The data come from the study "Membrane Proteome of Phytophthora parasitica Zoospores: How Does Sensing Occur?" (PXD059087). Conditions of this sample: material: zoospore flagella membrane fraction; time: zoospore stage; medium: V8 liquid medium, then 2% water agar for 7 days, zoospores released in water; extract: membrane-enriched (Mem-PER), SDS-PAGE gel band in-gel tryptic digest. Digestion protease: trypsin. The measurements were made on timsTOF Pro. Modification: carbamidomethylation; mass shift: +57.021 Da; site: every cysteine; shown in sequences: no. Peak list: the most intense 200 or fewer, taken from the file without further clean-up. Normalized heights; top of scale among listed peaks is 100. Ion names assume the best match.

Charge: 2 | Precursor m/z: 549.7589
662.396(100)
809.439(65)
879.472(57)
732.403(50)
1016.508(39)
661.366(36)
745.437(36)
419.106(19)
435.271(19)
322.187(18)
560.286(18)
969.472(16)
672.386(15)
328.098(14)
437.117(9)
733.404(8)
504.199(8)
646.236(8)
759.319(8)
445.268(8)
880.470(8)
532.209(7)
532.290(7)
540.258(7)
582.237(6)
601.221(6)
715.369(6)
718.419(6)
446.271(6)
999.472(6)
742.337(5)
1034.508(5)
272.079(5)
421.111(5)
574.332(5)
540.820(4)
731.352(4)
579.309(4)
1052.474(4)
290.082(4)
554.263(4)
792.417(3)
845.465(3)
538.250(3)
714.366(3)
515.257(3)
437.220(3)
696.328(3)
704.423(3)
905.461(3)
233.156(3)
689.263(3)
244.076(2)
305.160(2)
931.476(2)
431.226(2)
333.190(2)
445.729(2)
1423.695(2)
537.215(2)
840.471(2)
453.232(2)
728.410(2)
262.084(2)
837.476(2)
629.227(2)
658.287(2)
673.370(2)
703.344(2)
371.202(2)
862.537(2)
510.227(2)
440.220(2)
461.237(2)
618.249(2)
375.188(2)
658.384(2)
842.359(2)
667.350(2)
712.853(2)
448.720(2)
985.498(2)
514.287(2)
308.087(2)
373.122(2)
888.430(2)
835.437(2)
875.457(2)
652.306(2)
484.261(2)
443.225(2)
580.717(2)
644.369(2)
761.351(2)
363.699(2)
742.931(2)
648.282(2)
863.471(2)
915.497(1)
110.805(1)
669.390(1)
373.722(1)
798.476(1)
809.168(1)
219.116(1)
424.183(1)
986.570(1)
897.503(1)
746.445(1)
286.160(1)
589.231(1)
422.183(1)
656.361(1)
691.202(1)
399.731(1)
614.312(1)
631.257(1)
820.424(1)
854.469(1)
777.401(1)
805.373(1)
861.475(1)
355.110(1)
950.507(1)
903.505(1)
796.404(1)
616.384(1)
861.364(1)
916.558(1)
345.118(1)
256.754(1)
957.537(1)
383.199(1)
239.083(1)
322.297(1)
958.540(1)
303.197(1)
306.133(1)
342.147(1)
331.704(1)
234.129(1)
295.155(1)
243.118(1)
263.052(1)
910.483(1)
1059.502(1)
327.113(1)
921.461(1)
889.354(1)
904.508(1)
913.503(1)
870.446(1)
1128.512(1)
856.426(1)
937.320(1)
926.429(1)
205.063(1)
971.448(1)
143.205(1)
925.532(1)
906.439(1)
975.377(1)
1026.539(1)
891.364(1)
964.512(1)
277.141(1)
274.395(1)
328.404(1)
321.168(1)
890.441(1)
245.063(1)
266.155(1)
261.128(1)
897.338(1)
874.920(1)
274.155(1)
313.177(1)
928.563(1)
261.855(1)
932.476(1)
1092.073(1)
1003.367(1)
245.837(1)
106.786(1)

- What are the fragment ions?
  a2: 262.084
b2: 290.082
y2-NH3: 305.160
y2: 322.187
y5 2+: 331.704
b3-H2O: 419.106
y3: 435.271
b3: 437.117
y4-NH3: 532.290
b5-H2O: 646.236
y5: 662.396
y6-CH4SO: 745.437
y6-CH4SO 13C: 746.445
b6-H2O: 759.319
y6-NH3: 792.417
y6: 809.439
y7: 969.472

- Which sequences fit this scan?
  1. ECM(ox)INIFR (high)
Further peaks fit a co-eluting peptide: AFFASQLASR [z=2] - y3 333.190, b4 437.220, y4 446.271, y5 574.332, b6 652.306, y6 661.366, y7 732.403, y8 879.472, y9 1026.539